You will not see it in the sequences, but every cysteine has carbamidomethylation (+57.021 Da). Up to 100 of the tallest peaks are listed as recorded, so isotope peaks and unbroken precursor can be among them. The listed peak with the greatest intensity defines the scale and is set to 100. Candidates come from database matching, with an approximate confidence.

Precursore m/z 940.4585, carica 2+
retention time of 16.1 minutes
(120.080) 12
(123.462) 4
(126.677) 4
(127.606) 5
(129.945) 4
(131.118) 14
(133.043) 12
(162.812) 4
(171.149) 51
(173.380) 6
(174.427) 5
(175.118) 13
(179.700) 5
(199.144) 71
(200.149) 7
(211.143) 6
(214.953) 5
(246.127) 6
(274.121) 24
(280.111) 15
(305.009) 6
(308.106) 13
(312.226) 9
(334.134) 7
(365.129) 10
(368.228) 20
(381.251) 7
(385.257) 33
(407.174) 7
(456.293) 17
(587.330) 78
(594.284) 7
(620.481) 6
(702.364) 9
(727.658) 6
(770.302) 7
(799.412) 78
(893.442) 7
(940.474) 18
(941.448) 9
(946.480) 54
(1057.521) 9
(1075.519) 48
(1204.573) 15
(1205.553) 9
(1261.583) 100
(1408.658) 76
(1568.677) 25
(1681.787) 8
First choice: VVLCFGEEFPDMAPLR, 99%
Theoretical neutral mass: 1878.9008 Da; Precursor error: +0.9 ppm; Matched intensity: 85%; Cleavages seen: 13 of 15; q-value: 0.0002; Order not shown by the fragments: P14-L15
Fragment matches:
ion	m/z
F immonium	120.080
C(cam) immonium	133.043
a2	171.149
y1	175.118
b2	199.144
b2 iso1	200.149
PL internal	211.143
LC-CO internal	246.127
LC internal	274.121
CF-CO internal	280.111
CF internal	308.106
b3	312.226
CFG internal	365.129
y3-NH3	368.228
y3	385.257
y4	456.293
y5	587.330
y10-NH3^2	594.284
y6	702.364
y7	799.412
y8	946.480
y9-H2O	1057.521
y9	1075.519
y10	1204.573
y11	1261.583
y12	1408.658
y13	1568.677
y14	1681.787

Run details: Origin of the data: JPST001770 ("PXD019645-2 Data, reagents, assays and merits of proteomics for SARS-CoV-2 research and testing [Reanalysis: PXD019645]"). The peptides come from proteins digested with trypsin. Acquired on Orbitrap Fusion Lumos.